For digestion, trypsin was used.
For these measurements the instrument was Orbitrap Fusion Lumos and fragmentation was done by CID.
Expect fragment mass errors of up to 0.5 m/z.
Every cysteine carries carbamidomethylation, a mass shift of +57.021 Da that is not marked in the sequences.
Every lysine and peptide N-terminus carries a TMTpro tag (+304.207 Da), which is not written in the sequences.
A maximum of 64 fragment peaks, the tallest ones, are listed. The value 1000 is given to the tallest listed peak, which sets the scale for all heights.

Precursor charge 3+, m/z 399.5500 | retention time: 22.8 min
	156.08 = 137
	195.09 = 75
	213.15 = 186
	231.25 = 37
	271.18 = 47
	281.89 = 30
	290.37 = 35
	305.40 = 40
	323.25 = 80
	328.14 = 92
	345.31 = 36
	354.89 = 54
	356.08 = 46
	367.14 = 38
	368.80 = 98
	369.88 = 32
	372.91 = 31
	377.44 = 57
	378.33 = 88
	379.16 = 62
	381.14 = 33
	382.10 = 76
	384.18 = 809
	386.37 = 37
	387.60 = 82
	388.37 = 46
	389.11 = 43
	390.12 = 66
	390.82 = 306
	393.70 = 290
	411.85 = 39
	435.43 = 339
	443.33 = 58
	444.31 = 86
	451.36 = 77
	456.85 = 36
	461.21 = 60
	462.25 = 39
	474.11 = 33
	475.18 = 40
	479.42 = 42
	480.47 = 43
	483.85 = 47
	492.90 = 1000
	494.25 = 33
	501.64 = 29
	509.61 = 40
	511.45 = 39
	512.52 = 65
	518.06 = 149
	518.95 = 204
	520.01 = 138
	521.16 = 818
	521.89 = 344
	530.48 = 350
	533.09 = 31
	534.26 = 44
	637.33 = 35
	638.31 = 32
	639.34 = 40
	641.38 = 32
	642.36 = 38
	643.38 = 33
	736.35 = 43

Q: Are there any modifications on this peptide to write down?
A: None to report.

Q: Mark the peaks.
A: 156.08 = y1 | 213.15 = y2 | 328.14 = y3 | 368.80 = y7 2+ or b4-H2O 2+ | 393.70 = p-H2O 3+ | 435.43 = b5 2+ | 461.21 = b1 | 492.90 = b6 2+ | 521.16 = b7 2+ | 530.48 = a2 | 639.34 = y6 | 736.35 = y7

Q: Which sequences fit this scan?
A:
* RPPVDDGH | confident, 99%

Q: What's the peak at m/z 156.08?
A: At m/z 156.08: y1, corresponding to the last residue (H), charge 1+.

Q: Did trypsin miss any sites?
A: No missed cleavages.

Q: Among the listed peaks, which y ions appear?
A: y1, y2, y3, y6 and y7.